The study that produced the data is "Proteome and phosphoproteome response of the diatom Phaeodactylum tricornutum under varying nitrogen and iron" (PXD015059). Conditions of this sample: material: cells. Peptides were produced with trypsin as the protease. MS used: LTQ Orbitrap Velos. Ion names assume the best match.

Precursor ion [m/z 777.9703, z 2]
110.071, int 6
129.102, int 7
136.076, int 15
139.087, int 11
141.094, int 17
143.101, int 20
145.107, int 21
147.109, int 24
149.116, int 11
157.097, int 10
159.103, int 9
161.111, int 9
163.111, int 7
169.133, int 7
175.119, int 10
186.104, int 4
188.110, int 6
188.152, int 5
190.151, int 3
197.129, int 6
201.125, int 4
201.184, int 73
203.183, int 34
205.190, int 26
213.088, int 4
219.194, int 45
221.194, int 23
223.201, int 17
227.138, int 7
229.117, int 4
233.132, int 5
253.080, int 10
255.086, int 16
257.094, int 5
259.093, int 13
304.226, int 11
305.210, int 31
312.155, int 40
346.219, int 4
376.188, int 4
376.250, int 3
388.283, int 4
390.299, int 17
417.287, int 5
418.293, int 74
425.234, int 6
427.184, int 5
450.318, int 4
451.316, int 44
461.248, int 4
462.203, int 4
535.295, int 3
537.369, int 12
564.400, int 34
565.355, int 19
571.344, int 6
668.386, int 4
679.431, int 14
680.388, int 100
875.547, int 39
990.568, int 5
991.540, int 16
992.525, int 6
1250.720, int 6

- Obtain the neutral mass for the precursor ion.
  Applying (m/z − 1.00728) × 2 yields 1553.926 Da.

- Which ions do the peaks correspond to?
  {"y(1) +K[iTRAQ8plex]": 451.32, "y(2) +L": 564.40, "y(3) +D": 679.43, "y(5) +PV": 875.55, "y(6) +D": 990.57, "b(1) +[iTRAQ8plex]-L": 418.29, "b(2) +F": 565.36, "b(3) +D": 680.39, "b(6) +PVD": 991.54, "a(1)": 390.30, "a(2)": 537.37, "internal DPV": 312.16, "internal PVDL": 425.23, "tag ion": 305.21}

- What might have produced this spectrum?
  [iTRAQ8plex]-LFDPVDLK[iTRAQ8plex]
Confidence in the match: 99%
Next best: nothing close